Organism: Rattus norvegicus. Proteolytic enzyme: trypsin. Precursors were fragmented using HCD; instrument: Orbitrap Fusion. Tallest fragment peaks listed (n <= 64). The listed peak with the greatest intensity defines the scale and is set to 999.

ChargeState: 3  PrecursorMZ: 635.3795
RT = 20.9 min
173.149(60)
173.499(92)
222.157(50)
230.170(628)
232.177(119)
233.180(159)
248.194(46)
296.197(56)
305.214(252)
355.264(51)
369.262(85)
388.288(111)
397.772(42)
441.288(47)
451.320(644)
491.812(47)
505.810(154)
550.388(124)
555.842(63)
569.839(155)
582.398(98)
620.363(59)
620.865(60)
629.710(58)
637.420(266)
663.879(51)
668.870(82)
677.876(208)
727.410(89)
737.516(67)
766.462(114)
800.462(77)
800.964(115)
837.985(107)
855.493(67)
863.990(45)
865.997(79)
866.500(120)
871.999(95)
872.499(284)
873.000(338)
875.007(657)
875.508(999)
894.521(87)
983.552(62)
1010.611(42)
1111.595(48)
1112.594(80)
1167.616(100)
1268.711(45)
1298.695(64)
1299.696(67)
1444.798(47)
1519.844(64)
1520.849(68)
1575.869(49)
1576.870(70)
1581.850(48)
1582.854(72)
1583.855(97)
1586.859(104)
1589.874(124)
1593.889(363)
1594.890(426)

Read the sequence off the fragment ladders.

The neutral mass of the precursor (m/z 635.3795, 3+) is 1903.117 Da.

y ions, from the C-terminus, starting at water plus a proton (19.018):
y1 451.320: +432.302 = K(+304.21)
y2 550.388: +99.068 = V
y3 637.420: +87.032 = S
y4 766.462: +129.042 = E
y5 894.521: +128.059 = Q
y(n) 1167.616: +273.095 = possibly C(+57.02) + L/I, or S + W (order not shown)
Going from the last y ion to the whole peptide (MH+): 736.51 = K(+304.21) with the terminal +304.21

The b series is read from the N-terminus and starts from a proton (1.007):
b1 737.516: +736.509 = K(+304.21) with the terminal +304.21
b(n) 1010.611: +273.095 = possibly C(+57.02) + L/I, or S + W (order not shown)

Result: [TMTpro]-K[TMTpro]{273.095}QESVK[TMTpro], incomplete where a mass is shown.

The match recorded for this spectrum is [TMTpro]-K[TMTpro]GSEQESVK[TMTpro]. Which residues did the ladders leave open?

273.095: GSE, 273.096 by calculation
The peptide's calculated mass is 1903.120 Da.

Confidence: 0.99
Annotation: 305.214 tag ion; 369.262 b1(2+); 397.772 b2(2+); 441.288 b3(2+); 451.320 y1; 505.810 b4(2+); 550.388 y2; 569.839 b5(2+); 629.710 precursor-NH3(3+); 637.420 y3; 668.870 b7-H2O(2+); 677.876 b7(2+); 727.410 b8(2+); 737.516 b1; 766.462 y4; 894.521 y5; 1010.611 b4; 1167.616 y8